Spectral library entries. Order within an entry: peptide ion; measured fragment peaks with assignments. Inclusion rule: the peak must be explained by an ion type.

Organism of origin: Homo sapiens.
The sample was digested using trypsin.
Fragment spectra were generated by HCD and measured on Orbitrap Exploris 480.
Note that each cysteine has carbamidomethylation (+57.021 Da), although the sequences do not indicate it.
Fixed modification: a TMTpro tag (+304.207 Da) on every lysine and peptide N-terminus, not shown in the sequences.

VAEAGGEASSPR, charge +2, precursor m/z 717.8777
112.087[15] R-NH3 immonium
158.092[16] y1-NH3
175.119[31] y1
255.145[50] y2-NH3
272.171[41] y2
305.214[31] whole tag
315.128[7] internal-EAGG
342.177[9] y3-NH3
359.203[8] y3
376.287[40] a1
404.282[64] b1
446.235[10] y4
475.319[18] b2
517.273[48] y5
604.364[26] b3
675.396[16] b4
708.871[23] precursor-H2O²⁺
732.420[14] b5
760.357[22] y8
789.439[20] b6
831.393[71] y9
890.495[8] a7
918.481[28] b7
960.437[23] y10
989.518[17] b8
1031.473[100] y11
1076.554[16] b9
1145.573[15] b10-H2O
1163.585[15] b10
Posterior probability: 99%

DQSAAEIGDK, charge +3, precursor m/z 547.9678
305.214[40] whole tag
420.241[23] b1
451.319[66] y1
566.346[30] y2
617.320[36] b3-H2O
623.367[100] y3
635.331[43] b3
688.358[11] b4-H2O
706.367[54] b4
736.451[16] y4
777.404[47] b5
878.454[8] a6
906.446[56] b6
Posterior probability: 99%

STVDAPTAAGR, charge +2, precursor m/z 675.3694
112.087[4] R-NH3 immonium
158.092[5] y1-NH3
175.118[16] y1
215.113[3] y2-NH3
232.140[3] y2
286.150[3] y3-NH3
303.177[3] y3
305.214[10] whole tag
341.181[3] internal-APTA
357.186[4] y4-NH3
364.251[2] a1
374.214[3] y4
392.246[8] b1
493.296[5] b2
555.286[6] y6-NH3
572.313[7] y6
592.361[3] b3
625.339[5] y7-H2O
643.350[100] y7
666.366[3] precursor-H2O²⁺
666.863[3] precursor-H2O²⁺+i
707.387[33] b4
758.375[5] y8
778.424[18] b5
857.447[4] y9
958.492[7] y10
976.525[4] b7
Posterior probability: 99%

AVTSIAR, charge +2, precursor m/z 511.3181
112.087[12] R-NH3 immonium
158.092[21] y1-NH3
175.118[100] y1
229.129[19] y2-NH3
246.155[9] y2
305.214[10] whole tag
342.213[5] y3-NH3
348.256[5] a1
376.251[20] b1
446.271[6] y4
475.319[23] b2
502.314[4] precursor-H2O²⁺
530.291[4] y5-NH3
547.318[7] y5
558.355[8] b3-H2O
576.366[15] b3
635.402[4] a4
645.387[23] b4-H2O
663.398[49] b4
748.488[7] a5
758.471[10] b5-H2O
776.482[16] b5
847.520[6] b6
Posterior probability: 98%

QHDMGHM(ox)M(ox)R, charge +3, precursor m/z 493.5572
110.071[100] H immonium
112.087[7] R-NH3 immonium
158.092[5] y1-NH3
167.092[4] internal-GH-CO
175.119[23] y1
195.087[4] internal-GH
253.093[8] internal-HD
258.156[6] y2-CH4SO
285.669[16] b2²⁺
305.214[7] whole tag
322.154[3] y2
334.670[3] b3-NH3²⁺
343.182[66] b3²⁺
405.190[8] y3-CH4SO
405.277[11] a1
408.703[3] b4²⁺
433.272[49] b1
472.225[8] precursor-CH4SO³⁺
505.743[6] b6²⁺
542.250[4] y4-CH4SO
542.336[5] a2
570.332[5] b2
599.271[15] y5-CH4SO
685.357[13] b3
730.310[12] y6-CH4SO
816.398[3] b4
845.338[9] y7-CH4SO
873.420[9] b5
982.397[4] y8-CH4SO
Posterior probability: 99%

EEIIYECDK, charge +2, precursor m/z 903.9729
136.075[11] Y immonium
305.214[36] whole tag
406.261[10] a1
434.256[45] b1
451.319[74] y1
535.303[13] a2
563.298[83] b2
566.345[18] y2
648.387[22] a3
676.382[95] b3
726.376[52] y3
761.468[9] a4
789.466[100] b4
855.418[41] y4
895.461[6] precursor-NH3²⁺
924.533[8] a5
952.530[32] b5
1018.481[72] y5
1081.572[44] b6
1131.565[40] y6
1241.602[5] b7
1244.651[10] y7
1356.630[28] b8
1373.690[13] y8
Posterior probability: 99%